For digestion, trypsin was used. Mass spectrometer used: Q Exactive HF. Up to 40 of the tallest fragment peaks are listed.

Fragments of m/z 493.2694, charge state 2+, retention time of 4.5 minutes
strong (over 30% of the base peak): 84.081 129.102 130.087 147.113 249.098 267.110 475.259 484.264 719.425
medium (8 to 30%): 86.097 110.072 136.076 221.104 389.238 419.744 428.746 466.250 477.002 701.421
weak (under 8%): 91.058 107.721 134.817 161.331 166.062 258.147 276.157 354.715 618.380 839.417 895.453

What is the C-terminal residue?
Lysine [K].

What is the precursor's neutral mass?
984.524 Da, the result of (m/z minus 1.00728) times 2.

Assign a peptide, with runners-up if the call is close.
EHTTKLEK - secure

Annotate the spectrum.
imm K-NH3 (84.081), imm L/I (86.097), imm H (110.072), y1-H2O (129.102), y1-NH3 (130.087), y1 (147.113), b2-H2O (249.098), y2-H2O (258.147), b2 (267.110), y2 (276.157), y3 (389.238), y7-H2O++ (419.744), y7++ (428.746), precursor-H2O++ (484.264), y5 (618.380), y6-H2O (701.421), y6 (719.425), b7 (839.417)

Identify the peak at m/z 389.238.
The ion y3 gives the peak at m/z 389.238; it corresponds to the last 3 residues (LEK), charge 1+.

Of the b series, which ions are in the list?
b2 and b7.

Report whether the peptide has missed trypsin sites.
Missed cleavage count: 1; located after K5.